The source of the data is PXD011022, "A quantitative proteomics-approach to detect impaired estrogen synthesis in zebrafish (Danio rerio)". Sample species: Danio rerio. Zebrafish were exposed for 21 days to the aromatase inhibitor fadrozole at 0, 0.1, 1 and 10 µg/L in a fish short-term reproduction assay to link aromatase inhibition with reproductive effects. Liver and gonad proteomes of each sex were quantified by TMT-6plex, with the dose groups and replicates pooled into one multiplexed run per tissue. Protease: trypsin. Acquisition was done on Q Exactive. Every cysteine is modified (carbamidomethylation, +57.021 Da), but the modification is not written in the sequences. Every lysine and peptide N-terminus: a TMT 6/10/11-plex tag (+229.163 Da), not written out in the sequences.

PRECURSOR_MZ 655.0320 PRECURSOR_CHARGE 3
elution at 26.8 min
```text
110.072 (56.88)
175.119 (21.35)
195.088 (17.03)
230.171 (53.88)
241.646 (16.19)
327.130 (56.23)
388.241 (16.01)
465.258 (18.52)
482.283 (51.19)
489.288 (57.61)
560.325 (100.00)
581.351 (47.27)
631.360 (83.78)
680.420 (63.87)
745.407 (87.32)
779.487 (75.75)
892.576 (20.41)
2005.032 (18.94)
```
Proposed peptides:
1) SATAANPNDIVVVHGLR - 99%
PTMs: only the fixed ones; Formula: C82[13C]4H144N25[15N]O26; Calculated mass: 1962.0850 Da; Error: -5.5 ppm; Intensity explained: 98%; Protein match: 3-ketoacyl-CoA thiolase, peroxisomal (acaa1, Q6GQN6); Residues: 23-39; Specificity: one end was not made by the enzyme; Stretches of unproven order: S1-A2, P7-D9, H14-L16
Peak annotations:
* 110.072 = imm H
* 175.119 = y1+
* 195.088 = internal HG
* 230.171 = whole tag
* 241.646 = y4++
* 327.130 = internal PND
* 388.241 = b2+
* 465.258 = y4-NH3+
* 482.283 = y4+
* 489.288 = b3+
* 560.325 = b4+
* 581.351 = y5+
* 631.360 = b5+
* 680.420 = y6+
* 745.407 = b6+
* 779.487 = y7+
* 892.576 = y8+